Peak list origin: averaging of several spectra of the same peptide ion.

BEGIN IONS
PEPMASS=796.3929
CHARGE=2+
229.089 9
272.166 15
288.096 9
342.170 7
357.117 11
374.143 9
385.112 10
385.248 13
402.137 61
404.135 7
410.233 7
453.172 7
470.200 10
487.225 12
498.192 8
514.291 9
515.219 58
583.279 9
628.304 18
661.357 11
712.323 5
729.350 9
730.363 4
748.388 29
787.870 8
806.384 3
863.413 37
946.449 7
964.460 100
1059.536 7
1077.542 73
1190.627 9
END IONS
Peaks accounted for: 229.089: internal NN | 272.166: y2 | 288.096: b2 | 342.170: internal NNL | 374.143: a3 | 385.112: b3-NH3 | 385.248: y3 | 402.137: b3 | 487.225: a4 | 498.192: b4-NH3 | 514.291: y4 | 515.219: b4 | 628.304: b5 | 661.357: y5 | 712.323: b6-NH3 | 729.350: b6 | 730.363: b6 iso1 | 748.388: y6 | 787.870: precursor-NH3++ | 863.413: y7 | 946.449: y8-H2O | 964.460: y8 | 1059.536: y9-H2O | 1077.542: y9 | 1190.627: y10
Call: [Acetyl]-MNNLLTDSFELPR
ID confidence: 99%
Close rivals: none
Calculated monoisotopic mass: 1590.7712 Da; Intensity explained: 91%; Bonds covered: 10 of 12

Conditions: Sample origin: Zea mays. The data were collected using CID fragmentation.